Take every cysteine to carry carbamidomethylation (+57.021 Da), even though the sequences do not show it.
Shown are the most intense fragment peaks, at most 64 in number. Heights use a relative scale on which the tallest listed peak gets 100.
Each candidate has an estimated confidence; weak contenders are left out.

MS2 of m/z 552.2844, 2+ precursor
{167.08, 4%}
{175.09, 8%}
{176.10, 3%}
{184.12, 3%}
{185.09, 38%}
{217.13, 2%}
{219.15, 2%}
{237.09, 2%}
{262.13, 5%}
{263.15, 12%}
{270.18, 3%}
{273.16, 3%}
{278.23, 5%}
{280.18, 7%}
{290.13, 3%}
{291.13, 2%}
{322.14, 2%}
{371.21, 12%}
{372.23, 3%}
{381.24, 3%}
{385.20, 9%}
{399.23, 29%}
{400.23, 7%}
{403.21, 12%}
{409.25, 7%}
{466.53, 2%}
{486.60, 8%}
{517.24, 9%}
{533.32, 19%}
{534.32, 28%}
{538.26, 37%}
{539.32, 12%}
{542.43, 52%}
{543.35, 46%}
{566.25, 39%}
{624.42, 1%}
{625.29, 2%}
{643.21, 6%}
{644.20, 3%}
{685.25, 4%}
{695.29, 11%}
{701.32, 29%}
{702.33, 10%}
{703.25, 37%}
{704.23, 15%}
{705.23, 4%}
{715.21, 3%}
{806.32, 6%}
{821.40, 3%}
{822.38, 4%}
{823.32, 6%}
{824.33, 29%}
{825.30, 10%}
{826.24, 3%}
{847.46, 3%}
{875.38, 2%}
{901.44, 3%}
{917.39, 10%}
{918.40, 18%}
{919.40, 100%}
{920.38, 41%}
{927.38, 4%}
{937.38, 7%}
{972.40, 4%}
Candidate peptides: unknown
Observed mass: 1102.554 Da

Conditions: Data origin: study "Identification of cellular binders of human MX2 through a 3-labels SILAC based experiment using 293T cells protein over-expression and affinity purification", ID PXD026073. Sample source (organism): Homo sapiens. The sample: strain: 293T; material: cell lysate; extract: streptavidin affinity purification. Cleavage enzyme: trypsin. Instrument = LTQ Orbitrap Velos. Fragment masses are of low resolution, good to about 0.5 m/z.